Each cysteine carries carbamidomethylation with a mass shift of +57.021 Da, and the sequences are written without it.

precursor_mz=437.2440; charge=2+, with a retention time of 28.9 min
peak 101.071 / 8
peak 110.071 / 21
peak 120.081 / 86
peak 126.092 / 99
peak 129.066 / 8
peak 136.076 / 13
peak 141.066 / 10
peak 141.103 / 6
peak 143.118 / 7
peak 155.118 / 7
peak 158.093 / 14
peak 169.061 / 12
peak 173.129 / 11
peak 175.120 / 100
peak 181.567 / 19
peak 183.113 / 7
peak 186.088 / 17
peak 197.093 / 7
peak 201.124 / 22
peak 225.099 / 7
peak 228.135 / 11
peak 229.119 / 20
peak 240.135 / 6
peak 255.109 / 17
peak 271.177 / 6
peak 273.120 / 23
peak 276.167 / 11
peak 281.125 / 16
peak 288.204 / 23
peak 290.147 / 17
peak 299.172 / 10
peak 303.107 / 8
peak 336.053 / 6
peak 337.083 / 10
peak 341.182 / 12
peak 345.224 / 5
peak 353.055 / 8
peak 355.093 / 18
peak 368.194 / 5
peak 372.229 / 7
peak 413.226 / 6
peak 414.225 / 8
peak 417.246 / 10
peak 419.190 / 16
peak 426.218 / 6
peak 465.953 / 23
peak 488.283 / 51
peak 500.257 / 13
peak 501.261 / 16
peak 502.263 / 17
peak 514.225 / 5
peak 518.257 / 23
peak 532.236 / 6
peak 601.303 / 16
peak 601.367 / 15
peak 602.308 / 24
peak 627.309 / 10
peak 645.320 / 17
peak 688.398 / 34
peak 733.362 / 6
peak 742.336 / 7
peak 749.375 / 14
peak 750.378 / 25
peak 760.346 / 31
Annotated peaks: 175.120 is y1 +R, 288.204 is y2 +L, 417.246 is y3 +E, 488.283 is y4 +A, 601.367 is y5 +L, 688.398 is y6 +S, 186.088 is b2 +AN, 273.120 is b3 +S, 271.177 is y2-17, 169.061 is b2-17, 255.109 is b3-18, 368.194 is b4-18, 158.093 is a2
First choice: ANSLAELR
Match confidence: 99%
PTMs: none; Molecular formula: C36H64N12O13; Monoisotopic mass: 872.4716 Da; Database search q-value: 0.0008; Source protein: Vitamin H transporter (VHT1, P53241); Position in protein: 214-221; Species: Saccharomyces cerevisiae

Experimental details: Source organism: Saccharomyces cerevisiae. Experimental condition: material: cells; medium: medium lacking leucine and uracil. Digestion was done with trypsin. Tandem mass spectra were obtained on Orbitrap Eclipse by means of HCD fragmentation.